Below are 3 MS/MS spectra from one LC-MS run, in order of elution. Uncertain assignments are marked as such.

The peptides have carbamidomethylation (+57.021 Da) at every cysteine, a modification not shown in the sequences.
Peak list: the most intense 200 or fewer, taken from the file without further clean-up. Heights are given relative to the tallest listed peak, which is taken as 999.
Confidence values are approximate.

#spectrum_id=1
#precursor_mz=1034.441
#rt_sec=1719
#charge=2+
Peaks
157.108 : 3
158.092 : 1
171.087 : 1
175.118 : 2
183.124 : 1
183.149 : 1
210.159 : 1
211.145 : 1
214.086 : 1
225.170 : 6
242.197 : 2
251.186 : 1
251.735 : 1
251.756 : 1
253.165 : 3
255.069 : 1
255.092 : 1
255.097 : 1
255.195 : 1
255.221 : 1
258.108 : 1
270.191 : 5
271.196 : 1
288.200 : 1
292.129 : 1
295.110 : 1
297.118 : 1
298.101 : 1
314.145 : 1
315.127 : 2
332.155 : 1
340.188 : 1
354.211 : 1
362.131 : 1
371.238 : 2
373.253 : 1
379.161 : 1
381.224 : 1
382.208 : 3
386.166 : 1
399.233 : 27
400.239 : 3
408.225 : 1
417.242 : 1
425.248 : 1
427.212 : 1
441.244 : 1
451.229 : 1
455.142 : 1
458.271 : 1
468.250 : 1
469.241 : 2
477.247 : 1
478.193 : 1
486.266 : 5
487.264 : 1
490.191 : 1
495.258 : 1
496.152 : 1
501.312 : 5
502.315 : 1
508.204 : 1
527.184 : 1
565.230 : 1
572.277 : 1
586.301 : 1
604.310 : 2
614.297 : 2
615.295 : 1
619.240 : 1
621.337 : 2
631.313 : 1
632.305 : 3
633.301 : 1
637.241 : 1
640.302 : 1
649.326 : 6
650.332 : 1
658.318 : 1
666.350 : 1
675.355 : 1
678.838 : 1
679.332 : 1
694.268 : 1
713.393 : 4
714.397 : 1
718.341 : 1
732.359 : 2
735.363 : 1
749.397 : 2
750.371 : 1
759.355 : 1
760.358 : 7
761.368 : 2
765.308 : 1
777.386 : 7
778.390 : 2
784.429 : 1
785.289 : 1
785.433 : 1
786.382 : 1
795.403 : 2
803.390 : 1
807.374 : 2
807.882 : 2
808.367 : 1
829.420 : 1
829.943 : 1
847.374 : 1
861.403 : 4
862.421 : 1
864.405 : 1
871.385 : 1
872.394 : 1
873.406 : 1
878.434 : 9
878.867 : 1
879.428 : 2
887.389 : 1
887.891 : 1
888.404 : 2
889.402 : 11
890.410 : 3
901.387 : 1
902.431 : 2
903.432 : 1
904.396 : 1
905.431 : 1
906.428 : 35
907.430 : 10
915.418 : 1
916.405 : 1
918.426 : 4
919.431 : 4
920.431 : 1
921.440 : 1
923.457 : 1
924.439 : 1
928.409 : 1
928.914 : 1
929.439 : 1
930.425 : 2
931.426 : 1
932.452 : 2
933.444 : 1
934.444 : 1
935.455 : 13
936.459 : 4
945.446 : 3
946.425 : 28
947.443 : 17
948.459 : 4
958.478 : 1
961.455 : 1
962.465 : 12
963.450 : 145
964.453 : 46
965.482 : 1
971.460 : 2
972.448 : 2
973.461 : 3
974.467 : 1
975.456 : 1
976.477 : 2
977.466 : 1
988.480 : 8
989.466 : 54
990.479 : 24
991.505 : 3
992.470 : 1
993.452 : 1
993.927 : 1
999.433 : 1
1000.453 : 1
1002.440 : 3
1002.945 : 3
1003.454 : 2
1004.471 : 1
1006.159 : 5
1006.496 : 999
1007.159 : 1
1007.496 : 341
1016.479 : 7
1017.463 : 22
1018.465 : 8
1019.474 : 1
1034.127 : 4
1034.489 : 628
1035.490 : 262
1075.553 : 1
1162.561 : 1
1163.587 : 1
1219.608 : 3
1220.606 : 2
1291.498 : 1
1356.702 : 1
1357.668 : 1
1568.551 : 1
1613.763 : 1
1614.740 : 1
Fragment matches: 501.312 [y5] | 713.393 [y7] | 1219.608 [y12] | 1002.945 [p-CH4SO²⁺ 13C] | 1002.440 [p-CH4SO²⁺] | 157.108 [y1-H2O] | 175.118 [y1] | 807.374 [y15²⁺] | 1220.606 [y12 13C] | 1003.454 [p-CH4SO²⁺ 13C2] | 807.882 [y15²⁺ 13C] | 887.389 [y16²⁺] | 678.838 [y13²⁺] | 1613.763 [y15] | 784.429 [y8] | 887.891 [y16²⁺ 13C] | 502.315 [y5 13C] | 295.110 [b2] | 714.397 [y7 13C] | 1291.498 [b11-CH4SO] | 878.867 [y16-NH3²⁺] | 455.142 [b3] | 1075.553 [y10] | 785.433 [y8 13C] | 158.092 [y1-NH3] | 373.253 [y3] | 785.289 [b6-CH4SO]
Candidates, best first:
1) FM(+15.99)CPCHGSQYAPDGAVVR - low

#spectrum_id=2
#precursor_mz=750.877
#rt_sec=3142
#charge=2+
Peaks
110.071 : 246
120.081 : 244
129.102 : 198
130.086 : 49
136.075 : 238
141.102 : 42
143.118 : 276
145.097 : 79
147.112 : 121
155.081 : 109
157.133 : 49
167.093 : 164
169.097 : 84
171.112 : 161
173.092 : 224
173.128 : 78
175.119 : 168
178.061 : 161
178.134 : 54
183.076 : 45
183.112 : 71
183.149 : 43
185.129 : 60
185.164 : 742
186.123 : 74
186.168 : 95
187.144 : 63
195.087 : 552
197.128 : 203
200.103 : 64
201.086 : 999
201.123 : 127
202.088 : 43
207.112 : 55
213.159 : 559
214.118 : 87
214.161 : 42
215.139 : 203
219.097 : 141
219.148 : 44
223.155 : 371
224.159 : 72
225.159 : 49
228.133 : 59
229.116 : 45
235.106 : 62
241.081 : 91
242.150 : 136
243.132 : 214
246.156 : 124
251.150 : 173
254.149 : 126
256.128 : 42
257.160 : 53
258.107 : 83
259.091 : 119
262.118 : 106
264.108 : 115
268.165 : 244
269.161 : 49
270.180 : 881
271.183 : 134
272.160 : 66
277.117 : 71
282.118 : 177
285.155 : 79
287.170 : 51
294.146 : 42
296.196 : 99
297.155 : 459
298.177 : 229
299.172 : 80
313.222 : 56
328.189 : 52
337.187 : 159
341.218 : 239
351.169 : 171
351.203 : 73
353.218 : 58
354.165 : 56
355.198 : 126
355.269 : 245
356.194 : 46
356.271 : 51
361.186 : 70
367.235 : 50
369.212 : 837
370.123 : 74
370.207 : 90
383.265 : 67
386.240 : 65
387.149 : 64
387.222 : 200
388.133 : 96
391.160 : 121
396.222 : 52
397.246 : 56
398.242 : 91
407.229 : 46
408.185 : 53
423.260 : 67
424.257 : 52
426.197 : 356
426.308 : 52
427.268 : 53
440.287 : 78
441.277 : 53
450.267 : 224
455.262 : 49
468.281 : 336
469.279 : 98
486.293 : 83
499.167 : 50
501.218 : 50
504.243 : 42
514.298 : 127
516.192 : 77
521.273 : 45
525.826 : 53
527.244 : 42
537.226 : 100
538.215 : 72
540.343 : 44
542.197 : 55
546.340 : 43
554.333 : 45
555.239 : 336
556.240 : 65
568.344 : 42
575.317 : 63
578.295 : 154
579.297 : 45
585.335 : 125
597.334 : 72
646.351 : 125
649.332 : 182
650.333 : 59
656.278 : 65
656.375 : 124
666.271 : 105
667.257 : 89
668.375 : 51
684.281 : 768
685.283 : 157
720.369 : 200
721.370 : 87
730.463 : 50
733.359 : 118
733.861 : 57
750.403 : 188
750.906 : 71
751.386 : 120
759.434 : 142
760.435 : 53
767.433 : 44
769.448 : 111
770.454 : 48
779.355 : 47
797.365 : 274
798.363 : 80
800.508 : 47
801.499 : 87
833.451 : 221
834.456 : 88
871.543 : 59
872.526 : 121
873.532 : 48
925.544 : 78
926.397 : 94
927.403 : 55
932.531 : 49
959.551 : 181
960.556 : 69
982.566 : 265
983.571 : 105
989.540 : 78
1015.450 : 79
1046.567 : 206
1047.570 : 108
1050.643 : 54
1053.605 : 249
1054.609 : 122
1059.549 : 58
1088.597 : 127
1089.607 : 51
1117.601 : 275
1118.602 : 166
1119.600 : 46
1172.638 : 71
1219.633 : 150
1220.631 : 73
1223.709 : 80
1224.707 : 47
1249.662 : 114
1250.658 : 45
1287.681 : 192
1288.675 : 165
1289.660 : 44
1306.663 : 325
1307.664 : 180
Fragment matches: 195.087 [b2] | 1306.663 [y12] | 110.071 [immonium H] | 959.551 [y9] | 1307.664 [y12 13C] | 282.118 [b3] | 175.119 [y1] | 167.093 [a2] | 1219.633 [y11] | 759.434 [y7] | 1088.597 [y10] | 646.351 [y6] | 246.156 [y2] | 872.526 [y8] | 264.108 [b3-H2O] | 1220.631 [y11 13C] | 960.556 [y9 13C] | 575.317 [y5] | 542.197 [b5] | 760.435 [y7 13C] | 1089.607 [y10 13C] | 873.532 [y8 13C]
Candidates, best first:
1) GHSMESILASIEAR - high
Calculated mass: 1499.7402 Da

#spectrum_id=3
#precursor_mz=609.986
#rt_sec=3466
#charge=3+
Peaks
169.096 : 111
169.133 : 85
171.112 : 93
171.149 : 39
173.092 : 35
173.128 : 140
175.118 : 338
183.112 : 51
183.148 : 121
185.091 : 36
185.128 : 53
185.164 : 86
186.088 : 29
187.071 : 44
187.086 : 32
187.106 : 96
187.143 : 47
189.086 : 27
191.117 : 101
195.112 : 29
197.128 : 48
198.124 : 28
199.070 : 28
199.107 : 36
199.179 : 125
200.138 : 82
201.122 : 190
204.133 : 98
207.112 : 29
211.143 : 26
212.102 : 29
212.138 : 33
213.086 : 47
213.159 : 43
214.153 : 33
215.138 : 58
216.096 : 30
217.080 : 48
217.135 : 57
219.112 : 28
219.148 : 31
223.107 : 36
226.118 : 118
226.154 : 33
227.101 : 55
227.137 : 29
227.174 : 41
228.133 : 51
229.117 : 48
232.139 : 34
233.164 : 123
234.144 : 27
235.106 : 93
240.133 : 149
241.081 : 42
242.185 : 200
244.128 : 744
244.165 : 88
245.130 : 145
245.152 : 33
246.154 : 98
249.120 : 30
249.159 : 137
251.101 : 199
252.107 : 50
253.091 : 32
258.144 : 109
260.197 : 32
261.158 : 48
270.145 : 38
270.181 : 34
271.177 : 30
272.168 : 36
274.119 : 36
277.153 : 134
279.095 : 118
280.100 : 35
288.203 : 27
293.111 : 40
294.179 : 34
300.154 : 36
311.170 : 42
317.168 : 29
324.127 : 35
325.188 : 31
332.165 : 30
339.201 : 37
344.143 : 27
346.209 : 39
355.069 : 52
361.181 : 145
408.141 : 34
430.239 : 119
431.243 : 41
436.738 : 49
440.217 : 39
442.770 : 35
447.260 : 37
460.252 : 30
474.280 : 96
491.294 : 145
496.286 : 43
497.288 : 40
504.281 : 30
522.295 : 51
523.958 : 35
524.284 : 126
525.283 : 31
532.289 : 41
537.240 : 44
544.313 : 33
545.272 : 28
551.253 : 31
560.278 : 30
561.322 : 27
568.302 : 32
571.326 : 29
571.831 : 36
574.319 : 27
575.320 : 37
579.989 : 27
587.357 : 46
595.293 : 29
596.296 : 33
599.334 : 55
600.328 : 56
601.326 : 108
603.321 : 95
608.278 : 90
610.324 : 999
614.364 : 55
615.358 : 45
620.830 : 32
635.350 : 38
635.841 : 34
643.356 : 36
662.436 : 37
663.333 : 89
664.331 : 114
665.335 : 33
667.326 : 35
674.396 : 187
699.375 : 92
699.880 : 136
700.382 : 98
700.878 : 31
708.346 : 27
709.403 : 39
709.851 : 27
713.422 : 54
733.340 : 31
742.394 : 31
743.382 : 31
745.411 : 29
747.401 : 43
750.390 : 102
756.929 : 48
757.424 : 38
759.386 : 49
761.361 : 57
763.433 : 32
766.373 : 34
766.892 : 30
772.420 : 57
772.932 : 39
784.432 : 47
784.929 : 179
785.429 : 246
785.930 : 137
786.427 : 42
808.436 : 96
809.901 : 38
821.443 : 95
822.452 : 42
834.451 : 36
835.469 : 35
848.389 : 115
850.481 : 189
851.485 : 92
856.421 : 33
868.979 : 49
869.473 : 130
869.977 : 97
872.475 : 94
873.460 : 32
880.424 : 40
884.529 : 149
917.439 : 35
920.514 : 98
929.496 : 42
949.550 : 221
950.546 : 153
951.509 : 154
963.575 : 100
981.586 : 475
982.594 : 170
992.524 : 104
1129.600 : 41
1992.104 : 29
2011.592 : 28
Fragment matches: 785.429 [y15²⁺] | 785.930 [y15²⁺ 13C] | 601.326 [y7] | 920.514 [b8] | 204.133 [y2] | 187.106 [y2-NH3] | 821.443 [b7] | 761.361 [y8] | 241.081 [b2-H2O] | 822.452 [b7 13C] | 786.427 [y15²⁺ 13C2] | 523.958 [y15³⁺] | 545.272 [y11-NH3²⁺]
Candidates, best first:
1) (+42.01)-TDPLRPVVFCGPSGVGK - high
Calculated mass: 1826.9349 Da

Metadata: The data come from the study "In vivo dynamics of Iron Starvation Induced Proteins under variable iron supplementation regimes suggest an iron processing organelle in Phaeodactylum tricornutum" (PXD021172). Sample organism: Phaeodactylum tricornutum. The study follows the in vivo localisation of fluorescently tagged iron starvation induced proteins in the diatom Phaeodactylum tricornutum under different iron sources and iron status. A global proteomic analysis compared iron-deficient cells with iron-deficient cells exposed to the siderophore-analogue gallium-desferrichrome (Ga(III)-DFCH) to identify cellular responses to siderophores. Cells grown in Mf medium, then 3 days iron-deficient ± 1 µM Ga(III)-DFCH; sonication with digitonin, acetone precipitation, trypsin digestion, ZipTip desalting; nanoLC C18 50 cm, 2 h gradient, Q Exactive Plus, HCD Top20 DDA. Recorded for this sample: material: cells. Protease for the digest: trypsin. The peptides were measured on Q Exactive Plus.